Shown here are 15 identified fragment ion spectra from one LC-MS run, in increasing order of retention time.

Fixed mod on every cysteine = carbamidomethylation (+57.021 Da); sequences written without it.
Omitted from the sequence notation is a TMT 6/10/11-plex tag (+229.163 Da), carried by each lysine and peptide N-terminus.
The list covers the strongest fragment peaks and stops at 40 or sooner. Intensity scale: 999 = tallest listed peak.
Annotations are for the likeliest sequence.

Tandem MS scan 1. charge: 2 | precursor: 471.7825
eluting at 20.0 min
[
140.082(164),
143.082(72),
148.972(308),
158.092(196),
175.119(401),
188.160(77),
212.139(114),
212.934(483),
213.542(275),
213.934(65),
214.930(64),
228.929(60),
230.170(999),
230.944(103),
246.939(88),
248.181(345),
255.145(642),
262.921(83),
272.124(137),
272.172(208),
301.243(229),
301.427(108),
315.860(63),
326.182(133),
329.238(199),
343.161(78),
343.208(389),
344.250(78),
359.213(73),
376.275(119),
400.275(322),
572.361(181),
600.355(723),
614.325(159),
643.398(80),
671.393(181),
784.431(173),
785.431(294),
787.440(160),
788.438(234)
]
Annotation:
int AA: 143.08
y1-NH3: 158.09
y1: 175.12
whole tag: 230.17
y2-NH3: 255.15
int AAE: 272.12
y2: 272.17
a1: 301.24
y3-NH3: 326.18
b1: 329.24
int AAEA: 343.16
y3: 343.21
b2: 400.28
a4: 572.36
b4: 600.36
y6: 614.33
a5: 643.40
b5: 671.39
Likeliest peptide: VAAEAPR (prob. 98%)
Calculated mass: 941.5497 Da
Stretches of unproven order: A3-E4

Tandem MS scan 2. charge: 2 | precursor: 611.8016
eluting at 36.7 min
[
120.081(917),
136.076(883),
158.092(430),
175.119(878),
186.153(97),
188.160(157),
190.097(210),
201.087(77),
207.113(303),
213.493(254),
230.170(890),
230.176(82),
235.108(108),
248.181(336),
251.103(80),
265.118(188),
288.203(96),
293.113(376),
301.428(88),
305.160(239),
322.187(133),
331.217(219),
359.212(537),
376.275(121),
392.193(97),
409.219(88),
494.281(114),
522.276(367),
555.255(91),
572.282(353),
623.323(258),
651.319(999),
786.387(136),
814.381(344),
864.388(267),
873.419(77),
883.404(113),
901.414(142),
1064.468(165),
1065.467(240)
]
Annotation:
immonium F: 120.08
immonium Y: 136.08
y1-NH3: 158.09
y1: 175.12
int SF-CO: 207.11
whole tag: 230.17
int SF: 235.11
int YS: 251.10
int YE-CO: 265.12
int YE: 293.11
y2-NH3: 305.16
y2: 322.19
a1: 331.22
b1: 359.21
y3-NH3: 392.19
y3: 409.22
a2: 494.28
b2: 522.28
y4-NH3: 555.26
y4: 572.28
a3: 623.32
b3: 651.32
a4: 786.39
b4: 814.38
y6: 864.39
a5: 873.42
b5-H2O: 883.40
b5: 901.41
Likeliest peptide: EYEYSFR (prob. 99%)
Calculated mass: 1221.5869 Da
Stretches of unproven order: none

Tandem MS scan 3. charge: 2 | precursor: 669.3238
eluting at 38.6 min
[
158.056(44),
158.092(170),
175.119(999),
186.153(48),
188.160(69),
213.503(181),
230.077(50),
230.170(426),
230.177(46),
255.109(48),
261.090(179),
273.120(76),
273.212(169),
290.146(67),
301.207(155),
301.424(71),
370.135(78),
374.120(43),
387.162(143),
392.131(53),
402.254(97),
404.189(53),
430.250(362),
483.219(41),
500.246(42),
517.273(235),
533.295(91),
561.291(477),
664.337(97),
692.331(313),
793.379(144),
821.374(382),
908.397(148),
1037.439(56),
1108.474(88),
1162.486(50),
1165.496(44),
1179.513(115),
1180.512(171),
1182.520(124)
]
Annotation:
y1-NH3: 158.09
y1: 175.12
int ND: 230.08
whole tag: 230.17
int EM: 261.09
y2-NH3: 273.12
a1: 273.21
y2: 290.15
b1: 301.21
int EMM-H2O: 374.12
y3-NH3: 387.16
int EMM: 392.13
a2: 402.25
y3: 404.19
b2: 430.25
y4-NH3: 500.25
y4: 517.27
a3: 533.30
b3: 561.29
a4: 664.34
b4: 692.33
a5: 793.38
b5: 821.37
y7: 908.40
y8: 1037.44
Likeliest peptide: AEMMELNDR (prob. 99%)
Calculated mass: 1336.6318 Da
Stretches of unproven order: none

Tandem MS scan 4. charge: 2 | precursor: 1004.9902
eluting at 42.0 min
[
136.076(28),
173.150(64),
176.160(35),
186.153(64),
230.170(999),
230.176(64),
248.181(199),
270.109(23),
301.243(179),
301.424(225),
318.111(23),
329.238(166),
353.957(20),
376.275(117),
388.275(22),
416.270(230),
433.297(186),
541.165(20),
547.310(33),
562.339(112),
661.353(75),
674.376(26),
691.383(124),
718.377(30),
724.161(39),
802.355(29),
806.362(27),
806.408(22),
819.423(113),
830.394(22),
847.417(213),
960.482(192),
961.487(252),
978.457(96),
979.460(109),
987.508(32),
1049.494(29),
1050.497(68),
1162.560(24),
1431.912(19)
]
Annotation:
whole tag: 230.17
int PGD: 270.11
a1: 301.24
int GEM: 318.11
b1: 329.24
y1: 376.28
a2: 388.28
b2: 416.27
y2: 433.30
b3: 547.31
y3: 562.34
b4: 661.35
y4: 691.38
b5: 718.38
y5: 806.41
a6: 819.42
b6-NH3: 830.39
b6: 847.42
y7: 960.48
b7: 978.46
b7 13C: 979.46
b8: 1049.49
y9: 1162.56
Likeliest peptide: VSMNGEMAPGDEEGK (prob. 99%)
Calculated mass: 2007.9647 Da
Stretches of unproven order: P9-G10

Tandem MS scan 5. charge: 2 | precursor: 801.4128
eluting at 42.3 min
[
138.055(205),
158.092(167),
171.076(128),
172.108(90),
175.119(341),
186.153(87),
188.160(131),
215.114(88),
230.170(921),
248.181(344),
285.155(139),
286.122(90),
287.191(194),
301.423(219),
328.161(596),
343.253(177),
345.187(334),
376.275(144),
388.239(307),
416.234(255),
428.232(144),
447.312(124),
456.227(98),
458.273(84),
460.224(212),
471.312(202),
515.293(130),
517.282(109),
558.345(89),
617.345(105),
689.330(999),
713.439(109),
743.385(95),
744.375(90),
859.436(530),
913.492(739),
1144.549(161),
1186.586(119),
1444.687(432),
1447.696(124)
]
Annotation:
y1-NH3: 158.09
int P(+15.99)G: 171.08
y1: 175.12
y2-NH3: 215.11
whole tag: 230.17
int GPM: 286.12
b1: 287.19
y3-NH3: 328.16
y3: 345.19
a2: 388.24
b2: 416.23
y4: 458.27
y5: 515.29
b3: 517.28
b5: 689.33
y7: 743.39
b7: 859.44
y9: 913.49
b10: 1144.55
y12: 1186.59
Likeliest peptide: GETGDIGPMGLP(+15.99)GR (prob. 99%)
Calculated mass: 1600.8082 Da
Stretches of unproven order: G4-D5, I6-G7, P8-M9, P12-G13

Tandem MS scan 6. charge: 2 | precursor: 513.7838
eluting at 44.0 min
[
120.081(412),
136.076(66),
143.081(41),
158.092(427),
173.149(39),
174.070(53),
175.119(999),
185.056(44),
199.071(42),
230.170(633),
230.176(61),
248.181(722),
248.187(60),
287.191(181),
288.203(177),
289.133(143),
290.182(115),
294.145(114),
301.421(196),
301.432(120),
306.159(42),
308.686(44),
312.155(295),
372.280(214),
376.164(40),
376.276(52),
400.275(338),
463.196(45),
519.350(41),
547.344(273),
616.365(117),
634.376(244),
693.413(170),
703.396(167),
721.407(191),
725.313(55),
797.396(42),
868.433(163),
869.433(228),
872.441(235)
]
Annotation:
immonium F: 120.08
y1-NH3: 158.09
y1: 175.12
whole tag: 230.17
b1: 287.19
y2-NH3: 289.13
y2: 306.16
a2: 372.28
y3-NH3: 376.16
b2: 400.28
y4-NH3: 463.20
a3: 519.35
b3: 547.34
b4-H2O: 616.37
b4: 634.38
a5: 693.41
b5-H2O: 703.40
b5: 721.41
Likeliest peptide: GIFSSMR (prob. 98%)
Calculated mass: 1025.5531 Da
Stretches of unproven order: none

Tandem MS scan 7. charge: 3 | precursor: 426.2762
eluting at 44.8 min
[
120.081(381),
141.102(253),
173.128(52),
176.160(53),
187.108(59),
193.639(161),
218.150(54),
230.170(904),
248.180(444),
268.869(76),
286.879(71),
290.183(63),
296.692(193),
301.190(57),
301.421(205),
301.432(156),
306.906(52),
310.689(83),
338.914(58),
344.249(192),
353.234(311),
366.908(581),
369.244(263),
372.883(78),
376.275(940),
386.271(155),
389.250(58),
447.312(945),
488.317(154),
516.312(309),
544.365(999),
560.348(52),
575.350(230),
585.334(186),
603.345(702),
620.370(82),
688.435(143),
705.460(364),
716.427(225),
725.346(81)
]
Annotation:
immonium F: 120.08
b1²⁺: 193.64
whole tag: 230.17
b3²⁺: 310.69
y1: 376.28
b1: 386.27
y2: 447.31
b2-NH3: 516.31
y3: 544.37
b3-NH3: 603.35
b3: 620.37
b4-NH3: 716.43
Likeliest peptide: RFSLPAK (prob. 90%)
Calculated mass: 1275.8069 Da
Stretches of unproven order: F2-S3

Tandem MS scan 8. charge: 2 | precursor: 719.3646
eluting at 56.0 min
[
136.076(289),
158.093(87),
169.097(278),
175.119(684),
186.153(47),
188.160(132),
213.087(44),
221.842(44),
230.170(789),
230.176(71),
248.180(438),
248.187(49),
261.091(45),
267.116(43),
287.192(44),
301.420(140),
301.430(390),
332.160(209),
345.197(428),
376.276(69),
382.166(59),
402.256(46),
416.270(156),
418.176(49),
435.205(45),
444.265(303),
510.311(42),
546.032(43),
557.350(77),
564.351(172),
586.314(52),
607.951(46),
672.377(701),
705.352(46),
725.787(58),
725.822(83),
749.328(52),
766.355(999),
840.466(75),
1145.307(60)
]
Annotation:
immonium Y: 136.08
y1-NH3: 158.09
int PA: 169.10
y1: 175.12
int DP: 213.09
whole tag: 230.17
int ME: 261.09
int PAY: 332.16
b1: 345.20
a2: 416.27
y3-NH3: 418.18
y3: 435.21
b2: 444.27
b3: 557.35
b4: 672.38
y6-NH3: 749.33
y6: 766.36
b6: 840.47
Likeliest peptide: DVLDPAYMER (prob. 99%)
Calculated mass: 1436.7173 Da
Stretches of unproven order: P5-A6, M8-E9

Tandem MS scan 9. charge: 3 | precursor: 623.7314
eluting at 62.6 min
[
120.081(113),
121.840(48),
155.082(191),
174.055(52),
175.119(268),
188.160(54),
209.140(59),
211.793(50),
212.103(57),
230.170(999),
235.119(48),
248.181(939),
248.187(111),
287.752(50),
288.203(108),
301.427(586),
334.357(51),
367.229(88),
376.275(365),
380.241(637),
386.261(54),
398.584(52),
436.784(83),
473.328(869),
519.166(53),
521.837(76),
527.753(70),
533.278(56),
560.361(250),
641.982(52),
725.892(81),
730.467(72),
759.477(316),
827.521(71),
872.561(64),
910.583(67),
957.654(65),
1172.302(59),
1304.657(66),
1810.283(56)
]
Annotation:
int GPG: 212.10
whole tag: 230.17
y1: 376.28
b3²⁺: 380.24
b4²⁺: 436.78
y2: 473.33
b6²⁺: 521.84
y3: 560.36
y5: 730.47
b3: 759.48
y6: 827.52
b4: 872.56
Likeliest peptide: KGDLLGPGLSPK (prob. 99%)
Calculated mass: 1868.1704 Da
Stretches of unproven order: K1-D3, L5-G6, G8-L9

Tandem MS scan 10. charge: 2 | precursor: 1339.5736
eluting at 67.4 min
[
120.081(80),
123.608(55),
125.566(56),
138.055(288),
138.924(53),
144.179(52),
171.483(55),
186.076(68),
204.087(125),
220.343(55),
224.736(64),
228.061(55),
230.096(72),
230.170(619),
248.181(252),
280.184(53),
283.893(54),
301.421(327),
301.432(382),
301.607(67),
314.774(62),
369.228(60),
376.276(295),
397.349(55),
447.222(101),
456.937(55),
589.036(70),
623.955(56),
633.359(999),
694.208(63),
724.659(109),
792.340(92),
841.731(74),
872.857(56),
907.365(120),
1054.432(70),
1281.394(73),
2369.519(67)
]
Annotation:
immonium F: 120.08
whole tag: 230.17
y1: 376.28
b2: 447.22
y3: 633.36
b5: 792.34
b6: 907.37
b7: 1054.43
Likeliest peptide: GCTEDDFCTNPCFPDPCK (prob. 90%)
Calculated mass: 2677.1323 Da
Stretches of unproven order: G1-C2, T3-D5, C8-D15, P16-C17

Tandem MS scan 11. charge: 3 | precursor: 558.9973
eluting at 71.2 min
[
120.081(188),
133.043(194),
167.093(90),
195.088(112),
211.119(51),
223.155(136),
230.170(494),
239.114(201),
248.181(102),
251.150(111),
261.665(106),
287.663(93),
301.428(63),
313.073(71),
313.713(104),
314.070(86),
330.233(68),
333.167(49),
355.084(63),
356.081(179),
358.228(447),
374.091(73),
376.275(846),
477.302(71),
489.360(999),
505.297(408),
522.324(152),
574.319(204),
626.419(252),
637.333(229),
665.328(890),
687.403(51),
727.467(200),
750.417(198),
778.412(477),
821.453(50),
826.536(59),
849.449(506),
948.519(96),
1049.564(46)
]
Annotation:
immonium F: 120.08
immonium C(cam): 133.04
int TH-CO: 211.12
int HL-CO: 223.16
whole tag: 230.17
int TH: 239.11
int HL: 251.15
y3²⁺: 313.71
a1: 330.23
b1: 358.23
y1: 376.28
a2: 477.30
y2: 489.36
b2: 505.30
y3: 626.42
a3: 637.33
b3: 665.33
y4: 727.47
a4: 750.42
b4: 778.41
a5: 821.45
y5: 826.54
b5: 849.45
b6: 948.52
b7: 1049.56
Likeliest peptide: QFCIAVTHLK (prob. 99%)
Calculated mass: 1673.9693 Da
Stretches of unproven order: none

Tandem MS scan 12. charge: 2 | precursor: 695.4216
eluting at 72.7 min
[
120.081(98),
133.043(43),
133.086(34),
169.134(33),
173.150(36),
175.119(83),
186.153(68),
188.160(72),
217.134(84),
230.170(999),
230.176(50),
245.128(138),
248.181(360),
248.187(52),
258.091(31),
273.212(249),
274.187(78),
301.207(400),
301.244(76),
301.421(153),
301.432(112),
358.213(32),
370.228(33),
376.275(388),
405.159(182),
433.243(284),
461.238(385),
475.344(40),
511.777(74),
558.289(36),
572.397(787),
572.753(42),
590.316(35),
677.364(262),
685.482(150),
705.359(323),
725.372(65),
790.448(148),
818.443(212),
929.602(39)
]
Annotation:
immonium F: 120.08
immonium C(cam): 133.04
int PF-CO: 217.13
whole tag: 230.17
int PF: 245.13
int CP: 258.09
a1: 273.21
b1: 301.21
int PFL: 358.21
y1: 376.28
int CPF: 405.16
a2: 433.24
b2: 461.24
y2: 475.34
b3: 558.29
y3: 572.40
a4: 677.36
y4: 685.48
b4: 705.36
a5: 790.45
b5: 818.44
y6: 929.60
Likeliest peptide: ACPFLPVK (prob. 99%)
Calculated mass: 1388.8256 Da
Stretches of unproven order: none

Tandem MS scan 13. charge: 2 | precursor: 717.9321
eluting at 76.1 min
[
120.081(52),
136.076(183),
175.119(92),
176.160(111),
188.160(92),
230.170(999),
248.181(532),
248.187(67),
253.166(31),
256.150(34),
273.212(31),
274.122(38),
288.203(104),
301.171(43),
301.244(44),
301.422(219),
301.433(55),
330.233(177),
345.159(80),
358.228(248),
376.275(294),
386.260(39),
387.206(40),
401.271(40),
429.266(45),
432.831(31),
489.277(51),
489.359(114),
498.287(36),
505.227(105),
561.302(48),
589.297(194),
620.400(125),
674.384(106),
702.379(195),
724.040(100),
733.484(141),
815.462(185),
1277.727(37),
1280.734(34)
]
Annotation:
whole tag: 230.17
a1: 330.23
int ACI: 345.16
b1: 358.23
y1: 376.28
int CIL: 387.21
a2: 401.27
b2: 429.27
y2: 489.36
a3: 561.30
b3: 589.30
y3: 620.40
a4: 674.38
b4: 702.38
y4: 733.48
b5: 815.46
Likeliest peptide: QACILMIK (prob. 99%)
Calculated mass: 1433.8504 Da
Stretches of unproven order: none

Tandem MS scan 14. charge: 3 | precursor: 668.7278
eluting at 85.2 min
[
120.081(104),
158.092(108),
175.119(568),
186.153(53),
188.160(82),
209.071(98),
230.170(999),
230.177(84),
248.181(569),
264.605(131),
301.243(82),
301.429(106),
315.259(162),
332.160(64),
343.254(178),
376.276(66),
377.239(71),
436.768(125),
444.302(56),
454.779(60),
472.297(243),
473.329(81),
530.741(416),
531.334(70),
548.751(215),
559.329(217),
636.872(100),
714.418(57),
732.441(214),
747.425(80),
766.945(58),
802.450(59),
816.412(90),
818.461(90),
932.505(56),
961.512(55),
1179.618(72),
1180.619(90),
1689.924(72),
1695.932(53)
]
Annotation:
immonium F: 120.08
y1-NH3: 158.09
y1: 175.12
whole tag: 230.17
a1: 315.26
int PSF: 332.16
b1: 343.25
a2: 444.30
b2: 472.30
a3: 531.33
b3: 559.33
b7²⁺: 636.87
int PCVK: 714.42
y6: 732.44
y11²⁺: 766.95
b10²⁺: 802.45
b5: 816.41
Likeliest peptide: LESPCVKPSFLLR (prob. 99%)
Calculated mass: 2003.1643 Da
Stretches of unproven order: P4-C5, V6-K7, P8-F10

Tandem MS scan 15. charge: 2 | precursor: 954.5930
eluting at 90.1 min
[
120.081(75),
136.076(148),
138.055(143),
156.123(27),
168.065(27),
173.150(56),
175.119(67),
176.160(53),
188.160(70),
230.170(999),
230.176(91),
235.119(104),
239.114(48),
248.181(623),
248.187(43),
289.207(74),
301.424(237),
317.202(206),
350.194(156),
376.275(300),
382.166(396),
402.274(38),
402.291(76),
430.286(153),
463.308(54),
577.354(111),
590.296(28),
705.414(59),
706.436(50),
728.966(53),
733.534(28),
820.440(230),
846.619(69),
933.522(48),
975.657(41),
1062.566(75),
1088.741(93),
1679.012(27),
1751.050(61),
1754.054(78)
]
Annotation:
immonium F: 120.08
whole tag: 230.17
a1: 289.21
b1: 317.20
y1: 376.28
a2: 402.29
b2: 430.29
b3: 577.35
b4: 705.41
y2: 733.53
b5: 820.44
y3: 846.62
b6: 933.52
y4: 975.66
b7: 1062.57
y5: 1088.74
Likeliest peptide: SLFQDLELKK (prob. 99%)
Calculated mass: 1907.1700 Da
Stretches of unproven order: none

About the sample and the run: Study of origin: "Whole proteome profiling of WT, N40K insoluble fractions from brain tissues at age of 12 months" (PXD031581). The sample derives from Mus musculus. The sample: run type: fraction series; material: hippocampus; time: 12 months of age; extract: RIPA-insoluble fraction (8 M urea, 2% SDS); tmt mix: wild type and N40K transgenic; fraction: 29. For digestion, trypsin was used. Setup: Q Exactive HF, HCD.